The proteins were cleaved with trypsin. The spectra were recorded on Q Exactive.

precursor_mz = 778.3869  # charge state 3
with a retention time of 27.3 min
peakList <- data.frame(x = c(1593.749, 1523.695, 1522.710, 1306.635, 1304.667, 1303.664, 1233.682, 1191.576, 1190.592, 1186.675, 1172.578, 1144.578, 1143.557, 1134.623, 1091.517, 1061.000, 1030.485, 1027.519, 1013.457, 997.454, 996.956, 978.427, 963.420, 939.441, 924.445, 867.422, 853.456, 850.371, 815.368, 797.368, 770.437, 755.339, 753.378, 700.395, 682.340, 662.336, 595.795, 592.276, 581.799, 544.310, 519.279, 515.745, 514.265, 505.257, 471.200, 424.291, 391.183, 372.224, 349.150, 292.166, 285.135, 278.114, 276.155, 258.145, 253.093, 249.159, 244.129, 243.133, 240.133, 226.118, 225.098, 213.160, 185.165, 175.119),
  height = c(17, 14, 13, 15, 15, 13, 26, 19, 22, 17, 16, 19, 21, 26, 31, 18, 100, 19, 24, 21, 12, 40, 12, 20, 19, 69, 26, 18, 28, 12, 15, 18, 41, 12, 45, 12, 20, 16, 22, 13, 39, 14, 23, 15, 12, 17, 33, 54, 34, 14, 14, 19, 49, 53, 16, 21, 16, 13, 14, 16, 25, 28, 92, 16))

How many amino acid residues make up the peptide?
19 residues in total.

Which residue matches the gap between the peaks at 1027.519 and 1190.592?
Taking the difference yields 163.073, in agreement with tyrosine (Y), residue mass 163.063.

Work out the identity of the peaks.
- 276.155: y_2 +EK
- 391.183: y_3 +D
- 519.279: y_4 +K
- 682.340: y_5 +Y
- 753.378: y_6 +A
- 867.422: y_7 +N
- 1030.485: y_8 +Y
- 515.745: y_8++
- 1143.557: y_9 +I
- 1306.635: y_10 +Y
- 1522.710: y_12 +SE
- 1593.749: y_13 +A
- 797.368: y_13++
- 939.441: y_15++ +HF
- 996.956: y_16++ +N(deam)
- 1061.000: y_17++ +K
- 213.160: b_2 +VI
- 1027.519: b_9
- 514.265: b_9++
- 1190.592: b_10 +Y
- 595.795: b_10++
- 1303.664: b_11 +I
- 258.145: y_2-H2O
- 1013.457: y_8-NH3
- 505.257: b_9-H2O++
- 1172.578: b_10-H2O
- 185.165: a_2
- 225.098: internal N(deam)H-CO
- 244.129: internal KN(deam)
- 253.093: internal N(deam)H
- 278.114: internal YN
- 285.135: internal HF
- 292.166: internal YK
- 349.150: internal YNA
- 471.200: internal N(deam)HFA
- 997.454: y_16++ M+1
- 1304.667: b_11 M+1

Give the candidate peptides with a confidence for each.
VIKN(deam)HFASEYIYNAYKDEK (high)